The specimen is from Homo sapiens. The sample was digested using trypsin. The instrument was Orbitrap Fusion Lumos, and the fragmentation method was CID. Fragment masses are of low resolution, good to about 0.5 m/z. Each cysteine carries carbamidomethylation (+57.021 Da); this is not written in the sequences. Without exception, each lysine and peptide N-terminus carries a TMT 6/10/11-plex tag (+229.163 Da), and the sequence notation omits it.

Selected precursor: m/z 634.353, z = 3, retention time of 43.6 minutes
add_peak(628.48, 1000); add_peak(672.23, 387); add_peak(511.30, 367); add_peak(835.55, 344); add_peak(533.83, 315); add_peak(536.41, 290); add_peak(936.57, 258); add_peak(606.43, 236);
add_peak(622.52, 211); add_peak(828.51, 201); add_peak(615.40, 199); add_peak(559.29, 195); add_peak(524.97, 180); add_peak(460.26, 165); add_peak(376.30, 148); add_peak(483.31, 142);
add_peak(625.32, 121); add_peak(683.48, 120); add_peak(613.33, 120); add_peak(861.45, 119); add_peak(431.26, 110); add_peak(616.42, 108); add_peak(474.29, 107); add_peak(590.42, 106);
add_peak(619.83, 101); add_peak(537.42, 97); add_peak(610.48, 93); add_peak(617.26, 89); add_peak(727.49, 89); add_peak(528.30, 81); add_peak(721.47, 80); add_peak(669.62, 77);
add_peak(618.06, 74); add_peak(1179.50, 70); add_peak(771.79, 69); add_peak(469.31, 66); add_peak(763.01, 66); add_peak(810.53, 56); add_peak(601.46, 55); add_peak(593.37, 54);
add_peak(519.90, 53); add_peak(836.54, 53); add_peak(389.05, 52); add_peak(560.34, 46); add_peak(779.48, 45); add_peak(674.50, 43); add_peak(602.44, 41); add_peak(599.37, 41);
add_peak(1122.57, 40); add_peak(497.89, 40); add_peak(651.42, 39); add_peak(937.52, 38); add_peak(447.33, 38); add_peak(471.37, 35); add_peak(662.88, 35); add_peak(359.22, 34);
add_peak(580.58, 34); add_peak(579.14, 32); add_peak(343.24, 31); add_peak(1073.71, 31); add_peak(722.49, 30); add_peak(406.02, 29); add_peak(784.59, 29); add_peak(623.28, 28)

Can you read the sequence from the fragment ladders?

The uncharged mass of the precursor at m/z 634.353 (3+) is 1900.037 Da.

With water plus a proton (19.018) as the starting point, the y ladder from the C-terminus reads:
y(n) 359.22: +340.20 = an unread stretch
y(n) 460.26: +101.04 = T
y(n) 559.29: +99.03 = V
y(n) 835.55: +276.26 = possibly E + F, or E + M(+15.99), or L/I + Y
y(n) 936.57: +101.02 = T
y(n) 1073.71: +137.14 = H
The whole peptide (MH+) lies 827.33 above the last y ion, matching an unread stretch

b ions, from the N-terminus, starting at a proton (1.007):
b1 343.24: +342.23 = L/I with the terminal +229.16
b2 471.37: +128.13 = Q
b3 599.37: +128.00 = Q
b4 727.49: +128.12 = Q
b5 828.51: +101.02 = T

Partial sequence: LQQQTHT(276.26 Da)VT(340.20 Da). Leu and Ile weigh the same, so both are written L.

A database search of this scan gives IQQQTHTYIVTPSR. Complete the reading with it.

276.26: YI, 276.147 by calculation
340.20: PSR, 340.186 by calculation
The whole peptide comes to 1900.037 Da, against 1900.037 measured.

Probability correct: 0.99
Identified fragments: {"343.24": "b1", "359.22": "y3", "460.26": "y4", "471.37": "b2", "483.31": "b6^2", "524.97": "b7-18^2", "528.30": "y9-18^2", "533.83": "b7^2", "559.29": "y5", "560.34": "y5 iso1", "599.37": "b3", "606.43": "b8-18^2", "615.40": "b8^2", "628.48": "parent-18^3", "662.88": "b9-18^2", "672.23": "b9^2 or y6", "721.47": "b10^2", "727.49": "b4", "810.53": "b5-18", "828.51": "b5", "835.55": "y7", "836.54": "y7 iso1", "936.57": "y8", "1073.71": "y9"}